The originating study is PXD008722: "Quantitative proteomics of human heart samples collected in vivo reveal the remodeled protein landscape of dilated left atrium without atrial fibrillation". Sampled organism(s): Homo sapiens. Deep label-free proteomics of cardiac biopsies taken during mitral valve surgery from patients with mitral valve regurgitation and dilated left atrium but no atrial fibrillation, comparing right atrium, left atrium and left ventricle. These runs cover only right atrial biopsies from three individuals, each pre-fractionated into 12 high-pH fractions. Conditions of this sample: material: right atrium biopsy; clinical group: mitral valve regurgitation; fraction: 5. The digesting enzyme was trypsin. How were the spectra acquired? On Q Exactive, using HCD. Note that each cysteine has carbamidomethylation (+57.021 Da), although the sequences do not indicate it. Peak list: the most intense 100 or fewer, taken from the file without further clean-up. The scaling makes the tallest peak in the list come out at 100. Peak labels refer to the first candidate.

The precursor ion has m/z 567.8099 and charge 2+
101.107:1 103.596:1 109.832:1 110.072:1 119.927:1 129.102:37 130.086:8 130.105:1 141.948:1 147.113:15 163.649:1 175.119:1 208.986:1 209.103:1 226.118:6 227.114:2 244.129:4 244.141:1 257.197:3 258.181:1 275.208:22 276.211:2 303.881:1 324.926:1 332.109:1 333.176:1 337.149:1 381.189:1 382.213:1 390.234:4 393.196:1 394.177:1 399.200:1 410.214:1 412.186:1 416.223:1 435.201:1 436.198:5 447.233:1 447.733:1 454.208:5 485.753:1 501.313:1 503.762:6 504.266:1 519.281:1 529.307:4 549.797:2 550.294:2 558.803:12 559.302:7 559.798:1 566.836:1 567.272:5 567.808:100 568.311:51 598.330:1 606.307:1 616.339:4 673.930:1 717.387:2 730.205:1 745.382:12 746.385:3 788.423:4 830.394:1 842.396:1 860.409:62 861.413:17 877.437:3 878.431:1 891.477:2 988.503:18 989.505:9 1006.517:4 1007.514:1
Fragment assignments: y1 +K at 147.11 | y2 +K at 275.21 | y3 +D at 390.23 | y4 +E at 519.28 | y5 +S at 606.31 | y8 +ATL at 891.48 | b2 +SR at 244.14 | b4 +AT at 416.22 | b5 +L at 529.31 | b6 +S at 616.34 | b7 +E at 745.38 | b8 +D at 860.41 | b9 +K at 988.50 | y1-18 at 129.10 | y1-17 at 130.09 | y2-18 at 257.20 | y2-17 at 258.18 | b2-17 at 227.11 | b4-17 at 399.20 | b6-18 at 598.33 | b8-18 at 842.40 | b9-18^2 at 485.75 | a5 at 501.31 | a7 at 717.39 | prec-18^2 at 558.80 | prec^2 at 567.81 | internal DK at 244.13 | internal SED at 332.11 | K immonium at 101.11 | y1-18 iso1 at 130.11 | y2 iso1 at 276.21 | prec-18^2 iso1 at 559.30 | prec-18^2 iso2 at 559.80 | prec^2 iso1 at 568.31 | b7 iso1 at 746.39 | b8 iso1 at 861.41 | b9 iso1 at 989.51
Candidate sequences:
1. SRATLSEDKK: very high, 99%
Mods: none | Chemical formula: C46H83N15O18 | Calculated mass: 1133.6041 Da | Matched intensity: 87% | Bond coverage: 7 of 9 | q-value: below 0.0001 | Source protein: Complex I assembly factor ACAD9, mitochondrial (ACAD9, Q9H845)